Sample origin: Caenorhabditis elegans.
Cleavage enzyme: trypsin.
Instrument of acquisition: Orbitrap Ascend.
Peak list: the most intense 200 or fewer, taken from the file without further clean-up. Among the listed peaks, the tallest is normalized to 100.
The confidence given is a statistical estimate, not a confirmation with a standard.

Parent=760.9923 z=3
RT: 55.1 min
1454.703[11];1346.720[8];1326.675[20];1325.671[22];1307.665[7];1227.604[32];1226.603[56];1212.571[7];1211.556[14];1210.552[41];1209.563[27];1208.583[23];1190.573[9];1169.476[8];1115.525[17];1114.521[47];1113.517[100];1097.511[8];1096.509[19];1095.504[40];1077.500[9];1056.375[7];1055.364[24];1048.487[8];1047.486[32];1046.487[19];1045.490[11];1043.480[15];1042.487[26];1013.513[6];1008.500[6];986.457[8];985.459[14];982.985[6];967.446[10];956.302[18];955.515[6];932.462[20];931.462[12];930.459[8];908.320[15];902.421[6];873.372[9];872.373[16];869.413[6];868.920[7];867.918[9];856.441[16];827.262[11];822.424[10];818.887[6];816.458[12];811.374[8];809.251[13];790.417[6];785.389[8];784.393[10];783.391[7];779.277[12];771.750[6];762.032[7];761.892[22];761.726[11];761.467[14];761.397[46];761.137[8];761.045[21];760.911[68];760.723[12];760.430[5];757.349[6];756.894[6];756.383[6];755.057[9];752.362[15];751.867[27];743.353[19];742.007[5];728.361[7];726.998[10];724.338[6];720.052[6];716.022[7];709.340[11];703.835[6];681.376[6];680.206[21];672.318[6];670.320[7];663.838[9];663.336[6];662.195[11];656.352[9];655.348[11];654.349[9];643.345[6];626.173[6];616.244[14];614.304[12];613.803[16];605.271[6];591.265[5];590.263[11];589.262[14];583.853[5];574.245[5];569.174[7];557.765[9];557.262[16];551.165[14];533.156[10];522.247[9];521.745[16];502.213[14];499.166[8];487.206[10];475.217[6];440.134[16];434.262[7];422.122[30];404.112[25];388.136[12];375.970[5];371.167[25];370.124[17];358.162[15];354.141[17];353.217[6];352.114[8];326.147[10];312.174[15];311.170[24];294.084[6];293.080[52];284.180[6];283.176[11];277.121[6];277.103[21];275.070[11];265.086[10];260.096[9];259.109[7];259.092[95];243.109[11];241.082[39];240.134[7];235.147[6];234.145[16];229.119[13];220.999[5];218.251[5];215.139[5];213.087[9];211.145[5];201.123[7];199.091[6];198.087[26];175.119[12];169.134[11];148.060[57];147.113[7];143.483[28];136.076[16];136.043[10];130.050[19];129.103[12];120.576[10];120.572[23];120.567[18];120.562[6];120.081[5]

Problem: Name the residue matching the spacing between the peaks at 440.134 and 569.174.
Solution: A gap of 129.040 fits glutamate (E), residue mass 129.043.

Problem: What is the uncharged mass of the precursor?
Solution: Evaluating 3 × (m/z − 1.00728) gives 2279.955 Da.

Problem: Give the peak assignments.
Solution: 148.060 -> y1 +E, 277.103 -> y2 +E, 440.134 -> y3 +M[+31.9898], 569.174 -> y4 +E, 827.262 -> y6 +EE, 956.302 -> y7 +E, 1055.364 -> y8 +V, 243.109 -> b4, 371.167 -> b5 +Q, 670.320 -> b8 +PTT, 757.349 -> b9 +S, 872.373 -> b10 +D, 985.459 -> b11 +L, 1042.487 -> b12 +G, 1113.517 -> b13 +A, 1226.603 -> b14 +I, 1325.671 -> b15 +V, 1454.703 -> b16 +E, 130.050 -> y1-H2O, 259.092 -> y2-H2O, 422.122 -> y3-H2O, 551.165 -> y4-H2O, 680.206 -> y5-H2O, 809.251 -> y6-H2O, 354.141 -> b5-NH3, 967.446 -> b11-H2O, 1095.504 -> b13-H2O, 1208.583 -> b14-H2O, 1209.563 -> b14-NH3, 1307.665 -> b15-H2O, 201.123 -> int DL-CO, 229.119 -> int DL, 265.086 -> int EM[+31.9898]-CO, 275.070 -> int EM[+31.9898]-H2O, 293.080 -> int EM[+31.9898], 358.162 -> int VEE, 370.124 -> int EEE-H2O, 388.136 -> int EEE, 487.206 -> int VEEE, 502.213 -> int PTTSD, 260.096 -> y2-H2O 13C, 294.084 -> int EM[+31.9898] 13C, 873.372 -> b10 13C, 986.457 -> b11 13C, 1056.375 -> y8 13C, 1096.509 -> b13-H2O 13C, 1097.511 -> b13-H2O 13C2, 1114.521 -> b13 13C, 1115.525 -> b13 13C2, 1227.604 -> b14 13C, 1326.675 -> b15 13C

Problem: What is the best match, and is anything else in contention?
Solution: GAGGQPTTSDLGAIVEEEEM[+31.9898]EE, 90%

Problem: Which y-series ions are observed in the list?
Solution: y1, y2, y3, y4, y6, y7 and y8.

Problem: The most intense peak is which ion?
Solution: m/z 1113.517 is labelled b13, which refers to the first 13 residues (GAGGQPTTSDLGA), charge 1+.

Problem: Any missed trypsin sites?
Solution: No, none.

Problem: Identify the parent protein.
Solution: Condensin complex subunit dpy-26 (dpy-26, G5EGE9), residues 1242 to 1263.